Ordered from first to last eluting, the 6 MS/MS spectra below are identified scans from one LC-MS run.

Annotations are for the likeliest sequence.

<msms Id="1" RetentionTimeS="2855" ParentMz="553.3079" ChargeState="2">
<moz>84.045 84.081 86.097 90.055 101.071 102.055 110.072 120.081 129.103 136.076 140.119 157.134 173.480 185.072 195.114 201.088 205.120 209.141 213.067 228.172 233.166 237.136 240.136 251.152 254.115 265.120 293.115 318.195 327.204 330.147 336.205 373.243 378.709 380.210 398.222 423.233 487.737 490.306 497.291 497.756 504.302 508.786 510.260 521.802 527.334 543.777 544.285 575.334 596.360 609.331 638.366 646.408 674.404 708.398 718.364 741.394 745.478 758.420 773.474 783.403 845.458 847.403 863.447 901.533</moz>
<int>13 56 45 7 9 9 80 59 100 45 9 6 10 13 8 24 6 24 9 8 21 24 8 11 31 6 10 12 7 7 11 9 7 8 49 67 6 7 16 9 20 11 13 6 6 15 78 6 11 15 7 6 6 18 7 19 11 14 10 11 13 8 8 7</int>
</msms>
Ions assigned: 90.055 [y1 +A], 510.260 [y4 +KYE], 609.331 [y5 +V], 708.398 [y6 +V], 845.458 [y7 +H], 423.233 [y7++], 398.222 [b3 +FLH], 497.291 [b4 +V], 596.360 [b5 +V], 508.786 [b8++ +KYE], 201.088 [y2-H2O], 380.210 [b3-H2O], 233.166 [a2], 209.141 [HV-CO internal], 228.172 [VK internal], 237.136 [HV internal], 251.152 [LH internal], 265.120 [YE-CO internal], 293.115 [YE internal], 336.205 [HVV internal], 490.306 [VVKY internal], 84.045 [imm E-H2O], 84.081 [imm K-NH3], 86.097 [imm L/I], 102.055 [imm E], 110.072 [imm H], 120.081 [imm F], 136.076 [imm Y]
Best match: FLHVVKYEA (99%)
Bond coverage: 5 of 8
Source protein: Vacuolar protein sorting-associated protein 4B (VPS4B, O75351)
Species: Homo sapiens
Observed mass: 1104.601 Da

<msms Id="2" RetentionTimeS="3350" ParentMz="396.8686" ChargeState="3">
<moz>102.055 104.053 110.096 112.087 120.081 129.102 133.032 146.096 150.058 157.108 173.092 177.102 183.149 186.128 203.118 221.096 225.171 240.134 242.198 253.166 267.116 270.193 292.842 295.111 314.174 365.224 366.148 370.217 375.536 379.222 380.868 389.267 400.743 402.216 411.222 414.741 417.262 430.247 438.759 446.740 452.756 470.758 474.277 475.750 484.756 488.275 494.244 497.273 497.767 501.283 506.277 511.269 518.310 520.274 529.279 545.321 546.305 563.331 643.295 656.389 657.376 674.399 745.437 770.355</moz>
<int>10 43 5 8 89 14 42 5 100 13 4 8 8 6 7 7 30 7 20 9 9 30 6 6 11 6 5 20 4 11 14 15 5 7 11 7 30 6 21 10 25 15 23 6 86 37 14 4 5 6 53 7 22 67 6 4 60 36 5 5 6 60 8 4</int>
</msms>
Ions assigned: 150.058 [y1 +M], 221.096 [y2 +A], 643.295 [y5 +KM(ox)F], 270.193 [b2 +RI], 417.262 [b3 +F], 546.305 [b4 +E], 674.399 [b5 +K], 411.222 [b6++ +M(ox)], 484.756 [b7++ +F], 520.274 [b8++ +A], 253.166 [b2-NH3], 529.279 [b4-NH3], 656.389 [b5-H2O], 657.376 [b5-NH3], 402.216 [b6-H2O++], 475.750 [b7-H2O++], 511.269 [b8-H2O++], 242.198 [a2], 389.267 [a3], 518.310 [a4], 375.536 [p-CH4SO+++], 267.116 [M(ox)F-CO internal], 295.111 [M(ox)F internal], 366.148 [M(ox)FA internal], 494.244 [KM(ox)FA internal], 102.055 [imm E], 104.053 [imm M], 112.087 [imm R-NH3], 120.081 [imm F]
Best match: RIFEKM(ox)FAM (99%)
Bond coverage: 7 of 8
Source protein: Nck-associated protein 1-like (NCKAP1L, P55160)
Species: Homo sapiens
Observed mass: 1187.584 Da

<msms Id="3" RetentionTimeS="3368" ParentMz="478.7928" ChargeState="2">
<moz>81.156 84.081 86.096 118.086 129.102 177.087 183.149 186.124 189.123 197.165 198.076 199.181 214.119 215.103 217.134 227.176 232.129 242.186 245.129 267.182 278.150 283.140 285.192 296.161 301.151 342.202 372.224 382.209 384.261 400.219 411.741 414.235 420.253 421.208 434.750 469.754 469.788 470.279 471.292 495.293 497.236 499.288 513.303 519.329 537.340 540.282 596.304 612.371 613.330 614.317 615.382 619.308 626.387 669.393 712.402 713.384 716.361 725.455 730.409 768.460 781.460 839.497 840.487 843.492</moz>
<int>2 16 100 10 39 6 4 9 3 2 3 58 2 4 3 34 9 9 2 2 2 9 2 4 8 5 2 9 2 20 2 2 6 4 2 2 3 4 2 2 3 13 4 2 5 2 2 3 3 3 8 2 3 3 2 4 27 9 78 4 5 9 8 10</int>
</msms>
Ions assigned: 118.086 [y1 +V], 232.129 [y2 +N], 615.382 [y6], 730.409 [y7 +D], 843.492 [y8 +L], 227.176 [b2 +LL], 342.202 [b3 +D], 626.387 [b6 +GKV], 725.455 [b7 +V], 839.497 [b8 +N], 420.253 [b8++], 214.119 [y2-H2O], 215.103 [y2-NH3], 712.402 [y7-H2O], 713.384 [y7-NH3], 411.741 [b8-NH3++], 199.181 [a2], 469.788 [p-H2O++], 470.279 [p-NH3++], 186.124 [GK internal], 285.192 [GKV internal], 301.151 [DGK internal], 384.261 [GKVV internal], 400.219 [DGKV internal], 414.235 [LDGK internal], 84.081 [imm K-NH3], 86.096 [imm L/I]
Best match: LLDGKVVNV (99%)
Bond coverage: 6 of 8
Source protein: Alpha-aminoadipic semialdehyde synthase, mitochondrial (AASS, Q9UDR5)
Species: Homo sapiens
Observed mass: 955.571 Da
Apparently also in the isolation window: KIPPTPFSA/2 at m/z 479.27, with 177.087 [y2], 242.186 [b2], 421.208 [y4], 537.340 [b5], 619.308 [y6], 716.361 [y7], 781.460 [b7]

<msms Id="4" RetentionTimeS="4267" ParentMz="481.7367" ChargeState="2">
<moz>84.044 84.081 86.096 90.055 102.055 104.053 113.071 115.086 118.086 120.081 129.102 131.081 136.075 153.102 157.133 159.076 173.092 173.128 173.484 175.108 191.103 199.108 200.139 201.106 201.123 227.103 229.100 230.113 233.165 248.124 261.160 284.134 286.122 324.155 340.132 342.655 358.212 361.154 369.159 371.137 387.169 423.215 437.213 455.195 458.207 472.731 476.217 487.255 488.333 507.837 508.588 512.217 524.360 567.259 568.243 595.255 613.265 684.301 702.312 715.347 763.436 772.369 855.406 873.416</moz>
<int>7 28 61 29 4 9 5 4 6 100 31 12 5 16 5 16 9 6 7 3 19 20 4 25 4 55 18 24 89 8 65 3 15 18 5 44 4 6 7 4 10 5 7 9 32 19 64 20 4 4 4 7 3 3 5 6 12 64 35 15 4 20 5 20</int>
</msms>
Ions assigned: 90.055 [y1 +A], 191.103 [y2 +T], 248.124 [y3 +G], 476.217 [y5 +PM], 702.312 [y7 +PE], 261.160 [b2 +FL], 358.212 [b3 +P], 487.255 [b4 +E], 715.347 [b6 +PM], 772.369 [b7 +G], 873.416 [b8 +T], 173.092 [y2-H2O], 230.113 [y3-H2O], 361.154 [y4-H2O], 458.207 [y5-H2O], 684.301 [y7-H2O], 855.406 [b8-H2O], 233.165 [a2], 472.731 [p-H2O++], 131.081 [GT-CO internal], 159.076 [GT internal], 199.108 [PE-CO internal], 201.106 [PM-CO internal], 227.103 [PE internal], 229.100 [PM internal], 286.122 [PMG internal], 324.155 [PEP internal], 387.169 [PMGT internal], 455.195 [PEPM internal], 512.217 [PEPMG internal], 613.265 [PEPMGT internal], 84.044 [imm E-H2O], 86.096 [imm L/I], 102.055 [imm E], 104.053 [imm M], 120.081 [imm F]
Best match: FLPEPMGTA (99%)
Bond coverage: 6 of 8
Source protein: Basigin (BSG, P35613)
Species: Homo sapiens
Observed mass: 961.459 Da

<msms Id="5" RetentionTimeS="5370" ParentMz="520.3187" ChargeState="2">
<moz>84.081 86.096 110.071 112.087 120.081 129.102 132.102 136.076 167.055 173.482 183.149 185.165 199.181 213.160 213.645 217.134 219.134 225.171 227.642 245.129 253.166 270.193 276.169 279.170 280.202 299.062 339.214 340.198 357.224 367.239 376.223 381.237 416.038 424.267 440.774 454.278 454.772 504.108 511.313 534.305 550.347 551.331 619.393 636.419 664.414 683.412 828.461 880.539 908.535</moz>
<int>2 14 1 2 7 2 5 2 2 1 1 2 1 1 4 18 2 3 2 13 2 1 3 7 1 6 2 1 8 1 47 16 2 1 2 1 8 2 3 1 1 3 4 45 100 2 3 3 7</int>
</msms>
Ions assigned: 132.102 [y1 +L], 279.170 [y2 +F], 376.223 [y3 +P], 683.412 [y6 +PPL], 270.193 [b2 +RI], 357.224 [b3 +S], 454.278 [b4 +P], 227.642 [b4++], 551.331 [b5 +P], 276.169 [b5++], 664.414 [b6 +L], 381.237 [b7++ +P], 908.535 [b8 +F], 454.772 [b8++], 253.166 [b2-NH3], 339.214 [b3-H2O], 340.198 [b3-NH3], 534.305 [b5-NH3], 636.419 [a6], 880.539 [a8], 511.313 [p-H2O++], 217.134 [PF-CO internal], 245.129 [PF internal], 86.096 [imm L/I], 112.087 [imm R-NH3], 120.081 [imm F]
Best match: RISPPLPFL (99%)
Bond coverage: 7 of 8
Source protein: Cytoplasmic polyadenylation element-binding protein 1 (CPEB1, Q9BZB8)
Species: Homo sapiens
Observed mass: 1038.623 Da

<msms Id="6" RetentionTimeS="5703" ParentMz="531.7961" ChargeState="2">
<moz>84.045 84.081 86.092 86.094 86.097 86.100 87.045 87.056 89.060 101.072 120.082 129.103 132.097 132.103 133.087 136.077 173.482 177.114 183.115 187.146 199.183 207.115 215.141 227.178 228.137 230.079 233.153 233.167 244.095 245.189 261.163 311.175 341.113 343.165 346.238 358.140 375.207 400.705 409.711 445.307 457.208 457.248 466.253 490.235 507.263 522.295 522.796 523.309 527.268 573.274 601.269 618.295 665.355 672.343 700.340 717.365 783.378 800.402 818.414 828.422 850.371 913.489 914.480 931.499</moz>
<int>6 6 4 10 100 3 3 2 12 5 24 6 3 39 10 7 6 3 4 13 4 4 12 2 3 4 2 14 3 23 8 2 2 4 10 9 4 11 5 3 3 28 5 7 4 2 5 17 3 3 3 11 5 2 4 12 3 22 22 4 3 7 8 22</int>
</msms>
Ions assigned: 132.103 [y1 +L], 245.189 [y2 +L], 346.238 [y3 +T], 445.307 [y4 +V], 261.163 [b2 +FL], 375.207 [b3 +N], 490.235 [b4 +D], 618.295 [b5 +Q], 717.365 [b6 +V], 818.414 [b7 +T], 931.499 [b8 +L], 227.178 [y2-H2O], 601.269 [b5-NH3], 700.340 [b6-NH3], 800.402 [b7-H2O], 913.489 [b8-H2O], 914.480 [b8-NH3], 233.167 [a2], 522.796 [p-H2O++], 187.146 [TL-CO internal], 215.141 [TL internal], 228.137 [LN internal], 230.079 [ND internal], 244.095 [DQ internal], 343.165 [LND internal], 358.140 [NDQ internal], 457.208 [NDQV internal], 84.045 [imm Q-NH3], 86.097 [imm L/I], 87.056 [imm N], 101.072 [imm Q], 120.082 [imm F]
Best match: FLNDQVTLL (99%)
Bond coverage: 7 of 8
Source protein: Peroxisome proliferator-activated receptor delta (PPARD, Q03181)
Species: Homo sapiens
Observed mass: 1061.578 Da

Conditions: The origin of the sample is Homo sapiens. The sample: run type: fraction series; strain: SK-N-MC expressing HLA-A*02:01; material: cells; health: Ewing sarcoma; treatment: interferon gamma; dose: 100 IU/mL; time: 24 h; extract: HLA class I peptides (bb7.2 immunoprecipitation); fraction: 8. Data were acquired on peptides that had not been treated with a protease. Spectra were acquired by HCD fragmentation; the instrument was Orbitrap Fusion.